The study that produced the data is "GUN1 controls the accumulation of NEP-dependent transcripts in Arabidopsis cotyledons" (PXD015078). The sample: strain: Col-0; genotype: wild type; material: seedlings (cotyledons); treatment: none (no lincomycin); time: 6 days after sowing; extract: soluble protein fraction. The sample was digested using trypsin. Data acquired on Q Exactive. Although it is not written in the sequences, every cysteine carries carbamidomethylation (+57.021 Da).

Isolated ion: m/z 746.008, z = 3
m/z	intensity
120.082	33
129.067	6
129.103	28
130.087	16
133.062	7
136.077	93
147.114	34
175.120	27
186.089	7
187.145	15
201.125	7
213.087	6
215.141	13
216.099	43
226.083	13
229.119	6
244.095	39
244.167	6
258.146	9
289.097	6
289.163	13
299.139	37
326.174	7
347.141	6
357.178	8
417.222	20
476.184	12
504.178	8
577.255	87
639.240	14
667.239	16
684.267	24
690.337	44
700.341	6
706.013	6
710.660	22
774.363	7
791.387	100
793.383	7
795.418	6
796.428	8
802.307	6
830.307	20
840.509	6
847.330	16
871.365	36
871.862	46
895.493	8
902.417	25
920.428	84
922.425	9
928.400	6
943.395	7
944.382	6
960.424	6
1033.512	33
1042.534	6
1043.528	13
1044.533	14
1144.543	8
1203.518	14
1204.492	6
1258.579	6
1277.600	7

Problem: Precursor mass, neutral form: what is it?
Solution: 2235.002 Da, found by subtracting 1.00728 from the m/z and multiplying the difference by 3.

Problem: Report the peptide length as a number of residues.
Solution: Residue count: 18.

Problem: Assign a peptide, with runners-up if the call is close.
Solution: YYGGNEYIDQLETLCQNR
How sure: 0.99

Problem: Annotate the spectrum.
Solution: 136.077 = imm. Y; 175.120 = y1; 187.145 = internal-TL-CO; 201.125 = internal-ID-CO; 215.141 = internal-TL; 216.099 = internal-NE-CO; 226.083 = internal-NE-H2O; 229.119 = internal-ID; 244.095 = internal-NE; 289.097 = internal-CQ; 289.163 = y2; 299.139 = a2; 357.178 = internal-IDQ; 417.222 = y3; 577.255 = y4; 667.239 = b6-NH3; 684.267 = b6; 690.337 = y5; 774.363 = y6-NH3; 791.387 = y6; 830.307 = b7-NH3; 847.330 = b7; 902.417 = y7-H2O; 920.428 = y7; 943.395 = b8-NH3; 960.424 = b8; 1033.512 = y8; 1144.543 = y9-NH3; 1258.579 = y10-H2O

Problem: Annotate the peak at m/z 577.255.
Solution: The identity of the m/z 577.255 peak is y4: the last 4 residues (CQNR), charge 1+.

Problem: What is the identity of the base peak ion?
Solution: The annotation at m/z 791.387 is y6, which stands for the last 6 residues (TLCQNR), charge 1+.

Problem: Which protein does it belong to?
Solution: Serine hydroxymethyltransferase 3, chloroplastic (SHM3, Q94JQ3), residues 139 to 156 (not unique: other genes encoding it, 2).